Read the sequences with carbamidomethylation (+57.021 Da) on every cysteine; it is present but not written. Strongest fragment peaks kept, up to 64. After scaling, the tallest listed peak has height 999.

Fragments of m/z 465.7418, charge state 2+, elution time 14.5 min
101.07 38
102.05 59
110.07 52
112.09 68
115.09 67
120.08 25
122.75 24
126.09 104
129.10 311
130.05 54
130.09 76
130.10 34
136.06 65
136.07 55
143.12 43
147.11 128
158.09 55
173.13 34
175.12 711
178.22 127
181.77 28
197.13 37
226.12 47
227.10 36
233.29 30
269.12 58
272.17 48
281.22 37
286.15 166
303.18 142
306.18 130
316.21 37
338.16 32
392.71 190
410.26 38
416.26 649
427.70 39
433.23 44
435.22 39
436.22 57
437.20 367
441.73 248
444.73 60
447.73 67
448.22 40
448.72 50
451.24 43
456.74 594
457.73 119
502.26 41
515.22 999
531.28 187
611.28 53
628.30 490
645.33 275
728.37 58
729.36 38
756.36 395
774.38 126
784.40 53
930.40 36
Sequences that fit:
1) (+42.01)-SRNDLQR: 0.85
Modifications: acetylation on the N-terminus
Molecular formula: C36H63N15O14
Calculated mass: 929.4679 Da
Explained intensity: 63%
Cleavages seen: 6 of 6
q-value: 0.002
Order not shown by the fragments: none
Peak identities: 175.12: y1 | 303.18: y2 | 416.26: y3 | 531.28: y4 | 645.33: y5 | 130.05: b1 | 286.15: b2 | 515.22: b4 | 628.30: b5 | 756.36: b6 | 158.09: y1-NH3 | 784.40: y6-NH3 | 392.71: y6-NH3^2 | 269.12: b2-NH3 | 611.28: b5-NH3 | 102.05: a1 | 728.37: a6 | 456.74: prec-H2O^2 | 101.07: immonium Q | 112.09: immonium R-NH3

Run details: The sample: run type: standard; material: synthetic tryptic peptide pool. Acquired on Orbitrap Fusion ETD with HCD. Material: synthetic peptides.